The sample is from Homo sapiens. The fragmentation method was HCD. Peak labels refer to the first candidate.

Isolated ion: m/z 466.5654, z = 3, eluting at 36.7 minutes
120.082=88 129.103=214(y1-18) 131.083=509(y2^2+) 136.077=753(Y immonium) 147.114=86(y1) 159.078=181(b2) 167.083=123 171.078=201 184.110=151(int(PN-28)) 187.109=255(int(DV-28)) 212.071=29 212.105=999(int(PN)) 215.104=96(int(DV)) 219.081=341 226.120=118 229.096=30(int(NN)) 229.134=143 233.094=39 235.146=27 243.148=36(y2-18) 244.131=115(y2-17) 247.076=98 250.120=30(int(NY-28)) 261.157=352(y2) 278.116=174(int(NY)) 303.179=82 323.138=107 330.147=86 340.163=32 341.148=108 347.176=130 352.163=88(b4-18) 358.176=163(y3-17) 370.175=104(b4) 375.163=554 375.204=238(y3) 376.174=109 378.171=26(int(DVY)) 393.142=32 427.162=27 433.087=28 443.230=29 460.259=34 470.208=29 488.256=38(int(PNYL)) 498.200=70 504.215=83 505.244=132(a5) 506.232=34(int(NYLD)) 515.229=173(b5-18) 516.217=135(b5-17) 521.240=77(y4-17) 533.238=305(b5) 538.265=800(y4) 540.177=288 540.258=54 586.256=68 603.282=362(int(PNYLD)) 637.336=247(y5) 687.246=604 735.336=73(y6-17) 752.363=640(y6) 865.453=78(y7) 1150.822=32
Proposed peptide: SAPNYLDVYNNK
Certainty: 99%
Modified residues: none; Molecular formula: C62H92N16O21; Monoisotopic mass: 1396.6623 Da; Precursor error: +8.6 ppm